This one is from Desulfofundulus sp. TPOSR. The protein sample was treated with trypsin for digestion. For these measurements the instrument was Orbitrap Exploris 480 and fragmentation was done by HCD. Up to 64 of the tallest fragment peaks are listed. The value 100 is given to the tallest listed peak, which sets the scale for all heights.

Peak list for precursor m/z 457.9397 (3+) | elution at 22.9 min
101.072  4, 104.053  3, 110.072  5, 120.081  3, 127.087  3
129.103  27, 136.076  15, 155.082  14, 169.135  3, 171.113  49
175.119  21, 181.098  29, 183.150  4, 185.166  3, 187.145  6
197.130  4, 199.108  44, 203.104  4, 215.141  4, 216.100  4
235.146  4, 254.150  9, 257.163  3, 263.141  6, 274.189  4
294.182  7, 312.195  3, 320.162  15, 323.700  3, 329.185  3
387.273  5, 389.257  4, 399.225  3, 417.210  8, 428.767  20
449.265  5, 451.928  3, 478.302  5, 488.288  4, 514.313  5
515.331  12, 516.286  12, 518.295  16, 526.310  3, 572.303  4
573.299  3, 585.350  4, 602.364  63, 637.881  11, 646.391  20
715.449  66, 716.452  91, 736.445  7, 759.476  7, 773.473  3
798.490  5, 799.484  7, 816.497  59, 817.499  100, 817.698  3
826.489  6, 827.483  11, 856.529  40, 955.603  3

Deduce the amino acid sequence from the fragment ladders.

The 3+ precursor ion, m/z 457.9397, has neutral mass 1370.797 Da.

y ions in order from the C-terminus, measured from water plus a proton (19.018):
y1 175.119: +156.101 = R
y3 389.257: +214.138 = a gap consistent with L/I + T
y4 518.295: +129.038 = E
y5 646.391: +128.096 = K
y6 759.476: +113.085 = L/I
y7 856.529: +97.053 = P
y8 955.603: +99.074 = V
From the final y ion to the whole peptide (MH+): 416.20 = a gap (residues unknown)

b series, N-terminal end first, starting from the mass of a proton (1.007):
b2 155.082: +154.075 = a gap consistent with G + P
b3 254.150: +99.068 = V
b4 417.210: +163.060 = Y
b5 516.286: +99.076 = V

Result: [gap 154.075]VYVPLKE[gap 214.138]R, incomplete where a mass is shown. Each L may be isoleucine.

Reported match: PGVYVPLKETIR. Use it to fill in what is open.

154.075 = PG (calculated 154.074)
214.138 = TI (calculated 214.132)
Total: 1370.792 Da calculated, 1370.797 Da from the precursor.

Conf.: 0.99
Marked peaks:
856.529  y7
175.119  y1
646.391  y5
428.767  y7^2
518.295  y4
320.162  int(GVY)
136.076  imm. Y
155.082  b2
516.286  b5
637.881  y11^2
254.150  b3
417.210  b4
759.476  y6
478.302  y8^2
488.288  a5
389.257  y3
323.700  y5^2
955.603  y8
127.087  a2